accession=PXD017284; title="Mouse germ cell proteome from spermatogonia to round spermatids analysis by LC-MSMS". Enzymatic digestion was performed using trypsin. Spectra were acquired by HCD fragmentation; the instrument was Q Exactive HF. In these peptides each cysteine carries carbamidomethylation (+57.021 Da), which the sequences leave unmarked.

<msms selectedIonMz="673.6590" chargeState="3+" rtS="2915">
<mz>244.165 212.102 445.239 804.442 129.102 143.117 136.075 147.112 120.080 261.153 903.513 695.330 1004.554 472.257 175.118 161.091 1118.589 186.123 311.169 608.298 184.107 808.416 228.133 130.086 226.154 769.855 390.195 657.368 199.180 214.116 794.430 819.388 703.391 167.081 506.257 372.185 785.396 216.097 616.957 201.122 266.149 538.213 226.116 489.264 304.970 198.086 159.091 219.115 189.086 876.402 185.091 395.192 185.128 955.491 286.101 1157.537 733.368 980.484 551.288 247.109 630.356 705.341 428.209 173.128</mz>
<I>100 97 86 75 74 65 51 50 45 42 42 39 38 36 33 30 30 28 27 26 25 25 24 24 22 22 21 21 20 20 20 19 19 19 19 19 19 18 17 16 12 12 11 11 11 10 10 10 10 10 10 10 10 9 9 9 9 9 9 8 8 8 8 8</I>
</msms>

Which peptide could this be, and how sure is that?
GIPNVEDAENWHGKPMPK
Match confidence: high

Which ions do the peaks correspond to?
147.112 is y1; 244.165 is y2; 472.257 is y4; 657.368 is y6; 794.430 is y7; 769.855 is y13++; 819.388 is y14++; 876.402 is y15++; 616.957 is y16+++; 129.102 is y1-H2O; 130.086 is y1-NH3; 226.154 is y2-H2O; 143.117 is a2; 311.169 is internal PNV; 159.091 is immonium W